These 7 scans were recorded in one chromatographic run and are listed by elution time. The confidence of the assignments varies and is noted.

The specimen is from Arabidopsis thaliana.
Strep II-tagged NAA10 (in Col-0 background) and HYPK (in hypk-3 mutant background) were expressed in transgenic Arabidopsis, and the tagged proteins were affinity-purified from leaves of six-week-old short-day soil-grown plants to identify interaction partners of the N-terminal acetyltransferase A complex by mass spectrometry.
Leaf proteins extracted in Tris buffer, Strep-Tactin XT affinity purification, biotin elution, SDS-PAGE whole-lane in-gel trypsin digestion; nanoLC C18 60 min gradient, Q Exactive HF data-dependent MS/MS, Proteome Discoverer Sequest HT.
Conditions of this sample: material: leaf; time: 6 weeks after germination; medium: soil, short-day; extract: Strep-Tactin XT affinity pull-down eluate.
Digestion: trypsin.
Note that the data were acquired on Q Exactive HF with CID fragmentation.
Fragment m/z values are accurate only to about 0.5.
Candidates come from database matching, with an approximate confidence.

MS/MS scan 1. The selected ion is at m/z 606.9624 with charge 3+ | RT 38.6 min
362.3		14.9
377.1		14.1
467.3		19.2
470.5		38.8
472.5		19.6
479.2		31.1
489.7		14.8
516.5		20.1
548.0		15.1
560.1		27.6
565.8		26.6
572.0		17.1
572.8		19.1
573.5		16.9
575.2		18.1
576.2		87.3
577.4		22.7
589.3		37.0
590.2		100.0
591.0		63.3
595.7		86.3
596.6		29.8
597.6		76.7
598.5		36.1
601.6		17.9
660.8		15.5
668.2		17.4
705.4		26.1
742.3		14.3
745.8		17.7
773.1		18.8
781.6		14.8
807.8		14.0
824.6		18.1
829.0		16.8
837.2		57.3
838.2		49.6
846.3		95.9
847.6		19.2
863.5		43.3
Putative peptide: KENINNKDSAESQWR [98%]
PTMs: none | Formula: C75H119N25O28 | Mass error: -0.1 ppm | Intensity explained: 28% | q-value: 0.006
Fragment assignments: 576.2 is y4; 705.4 is y5; 863.5 is y7; 489.7 is y8 2+; 668.2 is y11 2+; 781.6 is y13 2+; 846.3 is y14 2+; 479.2 is b8 2+; 467.3 is b4-H2O; 577.4 is y4 M+1

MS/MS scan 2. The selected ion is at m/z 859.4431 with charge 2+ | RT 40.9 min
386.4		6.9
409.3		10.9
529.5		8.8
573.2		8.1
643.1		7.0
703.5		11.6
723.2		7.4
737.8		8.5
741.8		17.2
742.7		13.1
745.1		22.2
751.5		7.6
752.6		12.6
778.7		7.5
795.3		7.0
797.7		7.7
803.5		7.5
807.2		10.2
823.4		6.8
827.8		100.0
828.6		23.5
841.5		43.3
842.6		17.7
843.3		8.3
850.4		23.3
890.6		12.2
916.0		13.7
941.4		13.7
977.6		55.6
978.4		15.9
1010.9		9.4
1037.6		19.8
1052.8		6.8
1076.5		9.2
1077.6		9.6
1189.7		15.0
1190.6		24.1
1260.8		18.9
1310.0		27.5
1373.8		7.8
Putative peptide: TKDIALVSSHSAVM[Oxidation]DK [99%]
PTMs: oxidation on M14 | Formula: C72H124N20O26S | Mass error: +0.0 ppm | Intensity explained: 37% | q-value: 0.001
Fragment assignments: 409.3 is y3; 803.5 is y7; 890.6 is y8; 977.6 is y9; 1076.5 is y10; 1189.7 is y11; 1260.8 is y12; 1373.8 is y13; 745.1 is y14 2+; 529.5 is b5; 741.8 is b7; 1052.8 is b10; 1310.0 is b13; 850.4 is precursor-H2O 2+

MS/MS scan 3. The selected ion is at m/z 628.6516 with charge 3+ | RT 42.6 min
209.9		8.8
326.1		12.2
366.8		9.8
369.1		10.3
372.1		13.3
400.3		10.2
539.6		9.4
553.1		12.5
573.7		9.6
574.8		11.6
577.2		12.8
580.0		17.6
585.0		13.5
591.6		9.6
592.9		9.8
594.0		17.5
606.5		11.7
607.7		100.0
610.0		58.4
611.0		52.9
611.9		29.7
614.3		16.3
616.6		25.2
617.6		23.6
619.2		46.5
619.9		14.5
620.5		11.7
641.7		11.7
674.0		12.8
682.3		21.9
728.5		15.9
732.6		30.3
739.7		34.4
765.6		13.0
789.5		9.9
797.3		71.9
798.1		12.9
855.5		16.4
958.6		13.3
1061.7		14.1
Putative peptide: YKDDQKGM[Oxidation]IGPVM[Oxidation]ITR [90%]
PTMs: oxidation on M8 and oxidation on M13 | Formula: C80H134N22O26S2 | Mass error: +2.6 ppm | Intensity explained: 26% | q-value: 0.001
Fragment assignments: 732.6 is y6; 366.8 is y6 2+; 789.5 is y7; 682.3 is y12 2+; 739.7 is y13 2+; 797.3 is y14 2+; 577.2 is b10 2+; 855.5 is b15 2+; 372.1 is y3-NH3

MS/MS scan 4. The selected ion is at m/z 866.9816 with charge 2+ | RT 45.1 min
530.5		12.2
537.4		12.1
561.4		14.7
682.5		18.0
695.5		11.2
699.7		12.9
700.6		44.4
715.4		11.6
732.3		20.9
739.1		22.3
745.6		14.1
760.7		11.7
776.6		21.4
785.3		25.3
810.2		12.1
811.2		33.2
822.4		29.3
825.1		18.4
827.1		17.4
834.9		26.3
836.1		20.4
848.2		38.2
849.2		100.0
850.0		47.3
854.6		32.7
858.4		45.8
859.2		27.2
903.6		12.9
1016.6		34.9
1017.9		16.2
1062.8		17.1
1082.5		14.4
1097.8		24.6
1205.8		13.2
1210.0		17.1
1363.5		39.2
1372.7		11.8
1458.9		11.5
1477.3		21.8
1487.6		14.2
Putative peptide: unidentified

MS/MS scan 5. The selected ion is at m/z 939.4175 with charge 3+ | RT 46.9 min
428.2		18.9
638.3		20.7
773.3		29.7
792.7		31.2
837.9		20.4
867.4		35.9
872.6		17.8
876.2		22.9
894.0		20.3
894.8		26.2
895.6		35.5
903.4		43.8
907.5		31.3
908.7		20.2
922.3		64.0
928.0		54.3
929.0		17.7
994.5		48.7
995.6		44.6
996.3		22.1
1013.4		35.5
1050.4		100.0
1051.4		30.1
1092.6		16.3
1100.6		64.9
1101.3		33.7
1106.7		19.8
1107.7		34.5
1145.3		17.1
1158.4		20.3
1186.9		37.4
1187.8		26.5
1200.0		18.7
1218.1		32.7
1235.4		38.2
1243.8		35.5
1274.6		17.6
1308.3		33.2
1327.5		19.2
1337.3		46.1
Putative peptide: SNENGDTPNHPMGQTELSDGQLEAFK [99%]
PTMs: none | Formula: C116H178N34O46S | Mass error: -1.7 ppm | Intensity explained: 42% | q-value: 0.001
Fragment assignments: 792.7 is y7; 907.5 is y8; 994.5 is y9; 1107.7 is y10; 876.2 is y16 2+; 1050.4 is y19 2+; 1100.6 is y20 2+; 1158.4 is y21 2+; 1186.9 is y22 2+; 1243.8 is y23 2+; 1308.3 is y24 2+; 872.6 is y24 3+; 1013.4 is b19 2+; 428.2 is b4-NH3; 908.7 is y8 M+1

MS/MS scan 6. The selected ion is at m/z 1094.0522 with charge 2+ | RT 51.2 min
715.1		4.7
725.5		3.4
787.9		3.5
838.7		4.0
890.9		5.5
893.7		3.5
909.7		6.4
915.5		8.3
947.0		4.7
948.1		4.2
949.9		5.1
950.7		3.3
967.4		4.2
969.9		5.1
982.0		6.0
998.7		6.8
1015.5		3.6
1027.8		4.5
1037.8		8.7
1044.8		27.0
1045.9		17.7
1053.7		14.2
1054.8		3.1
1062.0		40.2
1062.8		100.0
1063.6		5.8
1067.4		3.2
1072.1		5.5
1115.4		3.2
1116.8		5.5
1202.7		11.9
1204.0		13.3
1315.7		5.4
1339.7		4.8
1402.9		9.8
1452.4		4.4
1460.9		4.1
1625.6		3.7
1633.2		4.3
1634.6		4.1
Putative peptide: FFLM[Oxidation]TESISAPTTEAEKLR [99%]
PTMs: oxidation on M4 | Formula: C97H155N23O32S | Mass error: -1.4 ppm | Intensity explained: 21% | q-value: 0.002
Fragment assignments: 1044.8 is y9; 1202.7 is y11; 1315.7 is y12; 1402.9 is y13; 947.0 is y17 2+; 967.4 is b8-H2O; 1045.9 is y9 M+1

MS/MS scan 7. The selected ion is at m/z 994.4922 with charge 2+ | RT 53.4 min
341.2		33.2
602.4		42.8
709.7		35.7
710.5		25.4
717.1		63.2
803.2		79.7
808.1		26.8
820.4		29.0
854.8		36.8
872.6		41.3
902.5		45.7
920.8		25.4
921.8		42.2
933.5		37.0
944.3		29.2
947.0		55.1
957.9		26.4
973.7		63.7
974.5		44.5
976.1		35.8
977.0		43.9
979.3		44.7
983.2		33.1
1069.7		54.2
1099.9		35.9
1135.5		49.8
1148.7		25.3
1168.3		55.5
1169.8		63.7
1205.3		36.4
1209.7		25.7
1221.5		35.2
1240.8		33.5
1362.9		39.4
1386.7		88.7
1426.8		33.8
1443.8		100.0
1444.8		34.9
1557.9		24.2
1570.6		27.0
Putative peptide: MNWIGFAVSQHLNANASK [90%]
PTMs: none | Formula: C88H134N26O25S | Mass error: -1.8 ppm | Intensity explained: 26% | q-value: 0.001
Fragment assignments: 1069.7 is y10; 1386.7 is y13; 1443.8 is y14; 602.4 is b5; 820.4 is b7; 921.8 is b17 2+; 902.5 is b8-NH3; 1444.8 is y14 M+1